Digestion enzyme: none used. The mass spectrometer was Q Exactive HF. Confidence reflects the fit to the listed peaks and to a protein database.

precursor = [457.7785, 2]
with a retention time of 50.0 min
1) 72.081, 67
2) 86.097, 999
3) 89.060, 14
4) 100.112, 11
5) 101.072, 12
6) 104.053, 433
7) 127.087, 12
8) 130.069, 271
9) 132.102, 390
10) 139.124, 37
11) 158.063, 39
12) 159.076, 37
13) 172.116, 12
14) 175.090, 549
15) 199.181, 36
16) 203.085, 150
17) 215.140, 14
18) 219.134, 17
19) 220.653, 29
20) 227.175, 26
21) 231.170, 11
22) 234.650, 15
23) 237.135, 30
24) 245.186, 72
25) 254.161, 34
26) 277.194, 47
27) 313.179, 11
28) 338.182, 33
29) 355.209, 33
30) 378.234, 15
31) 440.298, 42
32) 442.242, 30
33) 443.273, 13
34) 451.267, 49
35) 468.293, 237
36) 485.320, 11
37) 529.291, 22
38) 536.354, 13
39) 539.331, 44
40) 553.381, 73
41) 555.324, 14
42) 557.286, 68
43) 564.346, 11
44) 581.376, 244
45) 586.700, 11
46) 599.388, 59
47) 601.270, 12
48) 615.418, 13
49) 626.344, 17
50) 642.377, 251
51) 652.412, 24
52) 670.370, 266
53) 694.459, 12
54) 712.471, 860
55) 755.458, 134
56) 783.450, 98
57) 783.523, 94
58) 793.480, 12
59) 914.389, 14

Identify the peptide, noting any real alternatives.
MAPRTLLL
Chance of being right: 99%

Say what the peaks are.
86.10 = imm(L/I) | 712.47 = y6 | 175.09 = a2 | 104.05 = imm(M) | 132.10 = y1 | 670.37 = b6 | 642.38 = a6 | 581.38 = internal PRTLL | 468.29 = internal PRTL | 203.09 = b2 | 755.46 = a7 | 783.45 = b7 | 245.19 = y2 | 557.29 = b5 | 254.16 = internal PR | 355.21 = internal PRT | 227.18 = y2-H2O | 529.29 = a5 | 215.14 = internal TL | 615.42 = y5 | 694.46 = y6-H2O